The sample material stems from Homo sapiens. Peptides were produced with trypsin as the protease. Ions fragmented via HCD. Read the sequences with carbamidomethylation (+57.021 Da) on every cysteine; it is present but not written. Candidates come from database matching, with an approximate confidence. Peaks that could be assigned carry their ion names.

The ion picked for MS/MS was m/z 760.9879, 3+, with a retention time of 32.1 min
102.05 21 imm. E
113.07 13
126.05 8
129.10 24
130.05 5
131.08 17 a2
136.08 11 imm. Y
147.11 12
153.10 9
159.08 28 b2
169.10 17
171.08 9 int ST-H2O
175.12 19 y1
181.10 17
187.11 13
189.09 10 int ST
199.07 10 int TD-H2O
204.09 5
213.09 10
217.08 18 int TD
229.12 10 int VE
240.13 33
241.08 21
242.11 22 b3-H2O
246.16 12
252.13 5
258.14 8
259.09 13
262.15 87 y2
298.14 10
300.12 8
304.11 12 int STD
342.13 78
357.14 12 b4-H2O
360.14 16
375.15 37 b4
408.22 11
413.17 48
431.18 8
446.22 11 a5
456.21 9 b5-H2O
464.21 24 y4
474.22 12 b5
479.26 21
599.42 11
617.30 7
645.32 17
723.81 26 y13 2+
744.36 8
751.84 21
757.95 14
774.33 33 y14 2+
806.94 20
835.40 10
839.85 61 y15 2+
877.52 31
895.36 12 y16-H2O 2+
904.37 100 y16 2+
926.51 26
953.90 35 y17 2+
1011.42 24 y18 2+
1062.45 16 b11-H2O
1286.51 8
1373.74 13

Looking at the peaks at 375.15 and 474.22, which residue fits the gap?
The separation is 99.07, consistent with valine (V) at residue mass 99.07.

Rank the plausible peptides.
#1 ASTDVEMTSSAYRDTSDSDSR - 0.99

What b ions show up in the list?
b2, b4 and b5.

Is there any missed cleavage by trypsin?
The missed-cleavage count is 1, with no cut after R13.

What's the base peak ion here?
Ion y16 2+ is the peak at m/z 904.37: the last 16 residues (EMTSSAYRDTSDSDSR), charge 2+.